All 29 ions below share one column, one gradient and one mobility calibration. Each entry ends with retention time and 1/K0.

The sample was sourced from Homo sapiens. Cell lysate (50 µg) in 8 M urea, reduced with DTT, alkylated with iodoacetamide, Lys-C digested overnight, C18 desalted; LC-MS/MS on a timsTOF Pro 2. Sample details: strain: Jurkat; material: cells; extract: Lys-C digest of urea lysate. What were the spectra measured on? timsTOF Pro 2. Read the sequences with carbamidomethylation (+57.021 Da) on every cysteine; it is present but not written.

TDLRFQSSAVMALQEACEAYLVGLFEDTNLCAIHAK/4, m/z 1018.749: 55.1 min, 1/K0 1.183
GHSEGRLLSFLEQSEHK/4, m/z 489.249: 30.1 min, 1/K0 0.786
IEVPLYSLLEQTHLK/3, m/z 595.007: 45.0 min, 1/K0 0.890
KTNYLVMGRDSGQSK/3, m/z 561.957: 19.5 min, 1/K0 0.848
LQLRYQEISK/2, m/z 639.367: 25.0 min, 1/K0 0.963
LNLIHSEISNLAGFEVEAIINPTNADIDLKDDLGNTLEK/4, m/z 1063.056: 50.6 min, 1/K0 1.212
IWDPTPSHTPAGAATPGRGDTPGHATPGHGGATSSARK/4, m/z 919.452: 19.8 min, 1/K0 1.074
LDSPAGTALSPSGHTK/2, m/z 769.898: 21.7 min, 1/K0 1.018
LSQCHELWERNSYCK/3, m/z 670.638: 22.8 min, 1/K0 0.884
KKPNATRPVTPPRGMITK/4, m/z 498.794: 17.0 min, 1/K0 0.850
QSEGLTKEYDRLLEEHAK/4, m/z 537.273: 27.6 min, 1/K0 0.778
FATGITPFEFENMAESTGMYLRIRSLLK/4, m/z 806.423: 51.1 min, 1/K0 0.965
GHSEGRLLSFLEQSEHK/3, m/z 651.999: 30.1 min, 1/K0 0.897
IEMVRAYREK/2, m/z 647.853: 19.0 min, 1/K0 0.893
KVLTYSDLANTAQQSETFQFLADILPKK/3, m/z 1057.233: 47.7 min, 1/K0 1.213
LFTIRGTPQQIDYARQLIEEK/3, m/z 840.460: 37.5 min, 1/K0 1.056
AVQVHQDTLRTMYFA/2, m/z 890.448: 31.9 min, 1/K0 1.104
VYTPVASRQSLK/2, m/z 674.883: 20.7 min, 1/K0 0.979
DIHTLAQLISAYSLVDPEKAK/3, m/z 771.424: 47.7 min, 1/K0 1.044
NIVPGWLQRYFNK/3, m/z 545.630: 42.2 min, 1/K0 0.828
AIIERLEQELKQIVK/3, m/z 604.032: 44.5 min, 1/K0 0.825
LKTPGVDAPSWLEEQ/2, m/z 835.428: 36.3 min, 1/K0 1.070
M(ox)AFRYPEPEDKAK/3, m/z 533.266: 20.7 min, 1/K0 0.799
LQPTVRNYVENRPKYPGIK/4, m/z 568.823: 24.8 min, 1/K0 0.848
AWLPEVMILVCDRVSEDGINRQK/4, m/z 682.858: 45.9 min, 1/K0 0.910
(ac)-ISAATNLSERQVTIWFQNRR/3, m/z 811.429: 54.5 min, 1/K0 1.026
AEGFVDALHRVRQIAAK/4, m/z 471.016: 31.6 min, 1/K0 0.765
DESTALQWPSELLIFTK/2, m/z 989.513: 53.1 min, 1/K0 1.163
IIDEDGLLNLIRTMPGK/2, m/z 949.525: 45.3 min, 1/K0 1.207